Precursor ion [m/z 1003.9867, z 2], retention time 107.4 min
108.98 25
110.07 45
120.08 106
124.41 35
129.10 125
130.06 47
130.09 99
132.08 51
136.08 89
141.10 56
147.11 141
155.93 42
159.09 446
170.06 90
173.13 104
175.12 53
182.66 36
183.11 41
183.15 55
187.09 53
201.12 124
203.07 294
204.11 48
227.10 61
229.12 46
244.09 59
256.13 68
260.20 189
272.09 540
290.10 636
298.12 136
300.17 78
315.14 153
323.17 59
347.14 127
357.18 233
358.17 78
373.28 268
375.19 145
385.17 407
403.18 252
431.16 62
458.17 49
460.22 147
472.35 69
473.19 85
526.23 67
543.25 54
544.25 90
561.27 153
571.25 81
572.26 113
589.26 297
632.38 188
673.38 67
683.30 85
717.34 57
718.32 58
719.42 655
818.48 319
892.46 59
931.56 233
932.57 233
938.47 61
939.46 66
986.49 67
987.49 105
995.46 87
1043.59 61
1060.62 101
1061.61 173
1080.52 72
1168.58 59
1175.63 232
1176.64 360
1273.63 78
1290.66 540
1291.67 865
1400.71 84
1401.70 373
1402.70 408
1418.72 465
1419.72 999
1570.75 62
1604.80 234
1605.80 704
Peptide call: SDSLWQDDELVSC(cam)VLLK (99%)
Chemical formula: C87H139N21O31S
Backbone bonds with an ion: 15 of 16
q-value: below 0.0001
Source protein: Glutamate/leucine/phenylalanine/valine dehydrogenase family protein (TGME49_249390, S8EVN8)
Species: Toxoplasma gondii
Observed mass: 2005.959 Da
Residues whose order the peaks leave open: S1-D2
Ion assignments:
y1 +K 147.11
y2 +L 260.20
y3 +L 373.28
y4 +V 472.35
y5 +C(cam) 632.38
y6 +S 719.42
y7 +V 818.48
y8 +L 931.56
y9 +E 1060.62
y10 +D 1175.63
y11 +D 1290.66
y12 +Q 1418.72
y13 +W 1604.80
b2 +SD 203.07
b3 +S 290.10
b4 +L 403.18
b5 +W 589.26
y1-H2O 129.10
y1-NH3 130.09
y9-NH3 1043.59
y11-NH3 1273.63
y12-H2O 1400.71
y12-NH3 1401.70
b3-H2O 272.09
b4-H2O 385.17
b5-H2O 571.25
a4 375.19
a5 561.27
SL-CO internal 173.13
SL-H2O internal 183.11
SL internal 201.12
QD internal 244.09
LW internal 300.17
WQ internal 315.14
VSC(cam) internal 347.14
LVSC(cam) internal 460.22
DDEL internal 473.19
imm. W 159.09
y8 isotope 932.57
y12-NH3 isotope 1402.70

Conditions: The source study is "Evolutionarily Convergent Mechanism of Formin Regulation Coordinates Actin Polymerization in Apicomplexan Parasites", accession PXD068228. Organism: Toxoplasma gondii ME49. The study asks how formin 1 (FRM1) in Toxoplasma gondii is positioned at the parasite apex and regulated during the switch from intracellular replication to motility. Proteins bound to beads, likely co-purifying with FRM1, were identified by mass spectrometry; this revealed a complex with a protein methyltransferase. Bead-bound proteins boiled in reducing buffer, partly separated on 12% Bis-Tris gel, Coomassie-stained, excised, reduced, alkylated, trypsin-digested in gel; 2 h C18 nanoLC on Orbitrap Eclipse, data-dependent HCD MS2. Sample conditions: strain: ME49; extract: in-gel tryptic digest. The digest was prepared with trypsin. Acquisition instrument: Orbitrap Eclipse.